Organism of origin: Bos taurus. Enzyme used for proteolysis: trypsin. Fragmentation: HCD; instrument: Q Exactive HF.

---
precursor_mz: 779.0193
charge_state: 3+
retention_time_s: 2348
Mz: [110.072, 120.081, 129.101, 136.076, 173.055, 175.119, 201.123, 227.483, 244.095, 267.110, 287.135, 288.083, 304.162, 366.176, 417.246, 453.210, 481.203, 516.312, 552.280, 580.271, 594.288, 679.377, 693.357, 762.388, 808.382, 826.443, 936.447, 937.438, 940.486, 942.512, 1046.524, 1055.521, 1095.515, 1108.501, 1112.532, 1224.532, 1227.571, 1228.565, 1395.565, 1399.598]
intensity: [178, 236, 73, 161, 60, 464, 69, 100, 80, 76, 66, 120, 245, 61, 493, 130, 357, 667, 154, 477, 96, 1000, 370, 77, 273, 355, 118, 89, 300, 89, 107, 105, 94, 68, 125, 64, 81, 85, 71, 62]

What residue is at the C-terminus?
Arginine, i.e. R.

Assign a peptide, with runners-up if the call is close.
VDEHVIDQGDDGDNFYVIER
Match confidence: near certain

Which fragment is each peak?
y5 679.377
y4 516.312
y3 417.246
b5 580.271
y1 175.119
b6 693.357
b4 481.203
y6 826.443
y7 940.486
b7 808.382
y2 304.162
Imm-F 120.081
Imm-H 110.072
Imm-Y 136.076
a5 552.280
a4 453.210
y9 1112.532
int(GDD) 288.083
b8 936.447
y8 1055.521
y9-NH3 1095.515
y10 isotope 1228.565
y10 1227.571
int(DQ) 244.095
int(EH) 267.110
b13 1395.565
b10 1108.501
y2-NH3 287.135
y12 1399.598
int(EHV) 366.176
int(GD) 173.055

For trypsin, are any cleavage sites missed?
It has none.